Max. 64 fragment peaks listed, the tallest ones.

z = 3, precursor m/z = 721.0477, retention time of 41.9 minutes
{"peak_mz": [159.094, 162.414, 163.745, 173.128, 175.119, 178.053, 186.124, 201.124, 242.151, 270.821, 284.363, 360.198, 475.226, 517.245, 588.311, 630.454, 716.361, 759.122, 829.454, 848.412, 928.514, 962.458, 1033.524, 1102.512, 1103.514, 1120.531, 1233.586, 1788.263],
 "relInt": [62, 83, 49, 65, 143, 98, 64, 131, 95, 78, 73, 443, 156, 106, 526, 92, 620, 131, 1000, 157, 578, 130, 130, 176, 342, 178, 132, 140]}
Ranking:
1) KVFDATADNASLVLQIDNAR	99%
Modifications: none | Theoretical neutral mass: 2160.1175 Da | Explained intensity: 83% | Backbone bonds with an ion: 11 of 19 | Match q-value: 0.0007 | Protein: Keratin, type I cytoskeletal 18 (LOC106583606, A0A1S3P782) | Position in protein: 161-180 | Observed mass: 2160.121 Da | Order not shown by the fragments: K1-D8, N18-A19
Peak annotations: SL-CO internal at 173.128, y1 at 175.119, SL internal at 201.124, LQ internal at 242.151, y3 at 360.198, y4 at 475.226, b10++ at 517.245, y5 at 588.311, y6 at 716.361, y7 at 829.454, b8 at 848.412, y8 at 928.514, b9 at 962.458, b11-H2O at 1102.512, b11-NH3 at 1103.514, b11 at 1120.531, b12 at 1233.586

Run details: The sample was sourced from Salmo salar. Sample conditions: material: skin mucus; time: 7 weeks of feeding. The digestion used trypsin. The spectra come from Q Exactive, and fragmentation was by HCD.